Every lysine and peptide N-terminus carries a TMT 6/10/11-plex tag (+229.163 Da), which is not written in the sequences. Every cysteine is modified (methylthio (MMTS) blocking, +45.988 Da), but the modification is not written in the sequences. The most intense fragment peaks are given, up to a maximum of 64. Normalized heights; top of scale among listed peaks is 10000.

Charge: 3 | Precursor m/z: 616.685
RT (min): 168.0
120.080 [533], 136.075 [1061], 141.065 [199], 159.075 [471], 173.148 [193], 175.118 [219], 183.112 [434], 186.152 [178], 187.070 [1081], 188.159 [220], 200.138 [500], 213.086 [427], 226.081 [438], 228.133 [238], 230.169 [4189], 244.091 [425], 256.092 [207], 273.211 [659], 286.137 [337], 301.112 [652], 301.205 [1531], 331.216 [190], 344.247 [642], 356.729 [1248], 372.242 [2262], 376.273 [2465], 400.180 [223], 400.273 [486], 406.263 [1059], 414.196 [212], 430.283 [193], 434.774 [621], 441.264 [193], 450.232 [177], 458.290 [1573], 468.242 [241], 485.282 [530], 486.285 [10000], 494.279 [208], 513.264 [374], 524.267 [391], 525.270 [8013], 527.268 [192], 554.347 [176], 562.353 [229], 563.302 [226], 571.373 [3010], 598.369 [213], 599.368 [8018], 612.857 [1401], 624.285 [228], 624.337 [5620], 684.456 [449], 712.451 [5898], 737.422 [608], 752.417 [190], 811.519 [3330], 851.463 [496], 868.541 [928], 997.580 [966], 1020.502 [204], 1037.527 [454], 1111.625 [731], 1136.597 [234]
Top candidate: AANILVGENLVCK (prob. 0.99)
Modified residues: only the fixed ones | Chemical formula: C75[13C]8H144N18[15N]2O22S2 | Intensity explained: 84% | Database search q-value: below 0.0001 | Stretches of unproven order: none
Marked peaks: 376.273 y1 +K, 525.270 y2 +C, 624.337 y3 +V, 737.422 y4 +L, 851.463 y5 +N, 1037.527 y7 +GE, 1136.597 y8 +V, 301.205 b1 +A, 372.242 b2 +A, 486.285 b3 +N, 599.368 b4 +I, 712.451 b5 +L, 811.519 b6 +V, 868.541 b7 +G, 997.580 b8 +E, 1111.625 b9 +N, 1020.502 y7-NH3, 273.211 a1, 344.247 a2, 458.290 a3, 571.373 a4, 684.456 a5, 159.075 int(GE-CO), 187.070 int(GE), 200.138 int(NI-CO), 226.081 int(EN-H2O), 228.133 int(NI), 244.091 int(EN), 286.137 int(VGE), 301.112 int(GEN), 400.180 int(VGEN), 414.196 int(GENL), 230.169 tag ion

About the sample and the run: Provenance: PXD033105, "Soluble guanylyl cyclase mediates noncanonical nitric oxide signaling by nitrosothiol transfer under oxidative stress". The study's record names Mus musculus and Rattus norvegicus. The study asks how soluble guanylyl cyclase (GC1) alpha subunit transfers nitrosothiols to other proteins (transnitrosation) under oxidative stress, including to oxidized thioredoxin 1 and RhoA. Cysteine S-nitrosation targets were identified by TMT-labelled quantitative proteomics with biotin-switch enrichment of modified peptides. Enzyme used for proteolysis: trypsin. Run on Q Exactive HF.